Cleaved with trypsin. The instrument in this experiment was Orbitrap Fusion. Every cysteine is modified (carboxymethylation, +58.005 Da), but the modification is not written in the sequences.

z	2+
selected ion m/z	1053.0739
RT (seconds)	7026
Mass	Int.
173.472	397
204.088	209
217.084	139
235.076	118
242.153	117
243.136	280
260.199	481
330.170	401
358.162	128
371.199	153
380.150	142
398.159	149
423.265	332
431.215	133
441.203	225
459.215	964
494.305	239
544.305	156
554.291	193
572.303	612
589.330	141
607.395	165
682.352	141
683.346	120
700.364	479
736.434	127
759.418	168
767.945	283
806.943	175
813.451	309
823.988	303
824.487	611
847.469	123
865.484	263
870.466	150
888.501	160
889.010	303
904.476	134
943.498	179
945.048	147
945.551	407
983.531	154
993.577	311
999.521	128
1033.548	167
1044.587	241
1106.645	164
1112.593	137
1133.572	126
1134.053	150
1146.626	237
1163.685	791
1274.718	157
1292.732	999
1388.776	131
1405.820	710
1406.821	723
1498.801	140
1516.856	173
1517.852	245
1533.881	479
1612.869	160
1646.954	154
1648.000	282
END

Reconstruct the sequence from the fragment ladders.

The 2+ precursor ion, m/z 1053.0739, has neutral mass 2104.133 Da.

y ions in order from the C-terminus, measured from water plus a proton (19.018):
y2 260.199: +241.181 = a gap that fits K + L/I (order open)
y3 423.265: +163.066 = Y
y4 494.305: +71.040 = A
y5 607.395: +113.090 = L/I
y6 736.434: +129.039 = E
y7 865.484: +129.050 = E
y8 993.577: +128.093 = K
y9 1106.645: +113.068 = L/I
y10 1163.685: +57.040 = G
y11 1292.732: +129.047 = E
y12 1405.820: +113.088 = L/I
y13 1533.881: +128.061 = Q
y14 1646.954: +113.073 = L/I
From the final y ion to the full peptide (MH+): 458.19 = residues not identified by this step

Start at 1.007 (a proton) and follow the b series from the N-terminus:
b2 217.084: +216.077 = a gap that fits D + T, or E + S (order open)
b3 330.170: +113.086 = L/I
b4 459.215: +129.045 = E
b5 572.303: +113.088 = L/I
b6 700.364: +128.061 = Q
b7 813.451: +113.087 = L/I
b? 999.521: +186.070 = a gap that fits W, or A + D, or E + G (order open)
b? 1112.593: +113.072 = L/I

Partial sequence: [216.077 Da]LELQLEGLKEELAY[241.181 Da]. L = Leu or Ile.

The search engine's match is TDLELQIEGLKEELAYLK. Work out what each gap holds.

TD weighs 216.075, for the gap of 216.077.
LK weighs 241.179, for the gap of 241.181.
Peptide mass: 2104.130 Da (calculated).

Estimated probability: 0.99
Ions assigned: 217.084: b2, 242.153: int LQ, 243.136: int LE, 260.199: y2, 330.170: b3, 371.199: int ELQ, 423.265: y3, 441.203: b4-H2O, 459.215: b4, 494.305: y4, 544.305: a5, 554.291: b5-H2O, 572.303: b5, 607.395: y5, 682.352: b6-H2O, 683.346: b6-NH3, 700.364: b6, 736.434: y6, 813.451: b7, 823.988: y14 2+, 847.469: y7-H2O, 865.484: y7, 888.501: y15 2+, 889.010: y15 2+ M+1, 945.048: y16 2+, 993.577: y8, 999.521: b9, 1044.587: prec-NH3 2+, 1106.645: y9, 1112.593: b10, 1163.685: y10, 1274.718: y11-H2O, 1292.732: y11, 1388.776: y12-NH3, 1405.820: y12, 1406.821: y12 M+1, 1498.801: b13, 1516.856: y13-NH3, 1517.852: y13-NH3 M+1, 1533.881: y13, 1646.954: y14